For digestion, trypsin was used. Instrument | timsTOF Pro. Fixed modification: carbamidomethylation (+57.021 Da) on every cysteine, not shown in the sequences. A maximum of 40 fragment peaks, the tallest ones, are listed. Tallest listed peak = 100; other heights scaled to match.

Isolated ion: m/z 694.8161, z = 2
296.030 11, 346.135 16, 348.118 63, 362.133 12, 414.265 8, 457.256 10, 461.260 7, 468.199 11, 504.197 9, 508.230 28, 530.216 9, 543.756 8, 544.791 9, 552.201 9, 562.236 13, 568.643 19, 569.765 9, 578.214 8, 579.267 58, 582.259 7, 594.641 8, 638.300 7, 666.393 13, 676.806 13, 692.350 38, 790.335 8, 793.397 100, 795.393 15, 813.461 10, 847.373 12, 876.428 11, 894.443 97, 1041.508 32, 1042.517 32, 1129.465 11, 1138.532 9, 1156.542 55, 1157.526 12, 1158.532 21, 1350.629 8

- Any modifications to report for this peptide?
  None to report.

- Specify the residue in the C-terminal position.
  It is arginine (R).

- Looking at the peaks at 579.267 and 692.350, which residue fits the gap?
  The separation is 113.083, consistent with leucine or isoleucine (L/I) at residue mass 113.084.

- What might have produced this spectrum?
  - TMDFTTLAAMMR - 99%

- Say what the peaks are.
  793.40 y7, 894.44 y8, 348.12 b3, 579.27 y5, 1156.54 y10, 692.35 y6, 1042.52 y9 isotope, 1041.51 y9, 508.23 y4, 562.24 y5-NH3, 876.43 y8-H2O, 569.77 y10-H2O++, 1138.53 y10-H2O